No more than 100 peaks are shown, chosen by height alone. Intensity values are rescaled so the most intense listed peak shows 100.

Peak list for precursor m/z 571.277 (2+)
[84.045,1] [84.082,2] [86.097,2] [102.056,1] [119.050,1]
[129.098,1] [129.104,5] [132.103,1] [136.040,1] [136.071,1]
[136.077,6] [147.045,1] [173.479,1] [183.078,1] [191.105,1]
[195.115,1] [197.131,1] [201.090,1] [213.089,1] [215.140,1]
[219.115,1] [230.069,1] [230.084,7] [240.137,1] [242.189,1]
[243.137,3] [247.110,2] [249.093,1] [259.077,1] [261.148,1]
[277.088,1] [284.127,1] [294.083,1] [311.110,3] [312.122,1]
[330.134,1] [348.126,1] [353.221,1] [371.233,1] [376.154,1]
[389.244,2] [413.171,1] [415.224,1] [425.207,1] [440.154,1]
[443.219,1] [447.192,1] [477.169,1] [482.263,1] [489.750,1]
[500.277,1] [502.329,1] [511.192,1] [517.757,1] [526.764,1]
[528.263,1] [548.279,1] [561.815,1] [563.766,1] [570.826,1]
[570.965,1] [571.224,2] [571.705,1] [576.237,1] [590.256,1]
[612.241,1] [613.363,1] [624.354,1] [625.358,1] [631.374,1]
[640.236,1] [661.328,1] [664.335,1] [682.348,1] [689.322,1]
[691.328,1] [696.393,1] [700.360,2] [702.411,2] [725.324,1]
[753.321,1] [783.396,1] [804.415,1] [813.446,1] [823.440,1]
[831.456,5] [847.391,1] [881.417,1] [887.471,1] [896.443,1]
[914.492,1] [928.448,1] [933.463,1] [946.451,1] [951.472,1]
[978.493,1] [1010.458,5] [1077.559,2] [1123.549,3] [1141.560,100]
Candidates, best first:
- YM[+15.9949]EAELKEL	0.99
Mods: oxidation on M2 | Formula: C50H80N10O18S | Share of listed intensity explained: 77% | Bond coverage: 8 of 8 | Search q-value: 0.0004 | From protein: Homologous-pairing protein 2 homolog (PSMC3IP, Q9P2W1) | Protein positions: 109-117 | Neutral mass: 1140.539 Da | Residues the ladder does not order: none
Explained peaks:
- Imm-E-H2O, 84.045
- Imm-K-NH3, 84.082
- Imm-L/I, 86.097
- Imm-E, 102.056
- y1, 132.103
- Imm-Y, 136.077
- y2-H2O, 243.137
- b2-CH4SO, 247.110
- y2, 261.148
- b2, 311.110
- EAE-H2O internal, 312.122
- EAE internal, 330.134
- M[+15.9949]EA internal, 348.126
- y3-H2O, 371.233
- b3-CH4SO, 376.154
- y3, 389.244
- b3, 440.154
- EAEL internal, 443.219
- b4-CH4SO, 447.192
- M[+15.9949]EAE internal, 477.169
- y8++, 489.750
- ELKE internal, 500.277
- y4, 502.329
- b4, 511.192
- b5-CH4SO, 576.237
- a5, 612.241
- y5-H2O, 613.363
- y5, 631.374
- b5, 640.236
- b6-CH4SO, 689.322
- y6, 702.411
- a6, 725.324
- b6, 753.321
- y7-H2O, 813.446
- y7, 831.456
- b7, 881.417
- y8-CH4SO, 914.492
- y8, 978.493
- b8, 1010.458
- parent, 1141.560

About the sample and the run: Species sampled: Homo sapiens. Protease treatment was omitted before the peptides were measured. Measurements were performed with Orbitrap Fusion as the instrument.